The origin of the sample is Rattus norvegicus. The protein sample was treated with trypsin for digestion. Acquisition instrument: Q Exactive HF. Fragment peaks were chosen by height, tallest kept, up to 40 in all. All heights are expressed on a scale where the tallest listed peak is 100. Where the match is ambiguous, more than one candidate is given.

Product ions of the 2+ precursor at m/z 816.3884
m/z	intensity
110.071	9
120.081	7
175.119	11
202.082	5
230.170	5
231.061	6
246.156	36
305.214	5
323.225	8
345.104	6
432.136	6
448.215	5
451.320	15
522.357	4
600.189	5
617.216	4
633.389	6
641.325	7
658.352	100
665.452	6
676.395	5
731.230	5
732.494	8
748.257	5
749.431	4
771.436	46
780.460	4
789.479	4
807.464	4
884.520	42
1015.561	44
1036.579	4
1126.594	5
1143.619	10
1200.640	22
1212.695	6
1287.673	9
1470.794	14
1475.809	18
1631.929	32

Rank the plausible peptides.
1. DDNSGQMLLPLSDAR 99%

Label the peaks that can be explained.
175.119  y1
202.082  internal-NS
231.061  b2
246.156  y2
345.104  b3
432.136  b4
448.215  y4
600.189  b6-17
617.216  b6
641.325  y6-17
658.352  y6
731.230  b7-17
748.257  b7
771.436  y7
884.520  y8
1015.561  y9
1126.594  y10-17
1143.619  y10
1200.640  y11
1287.673  y12

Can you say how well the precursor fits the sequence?
The error is +0.1 ppm relative to the theoretical m/z of 816.3883.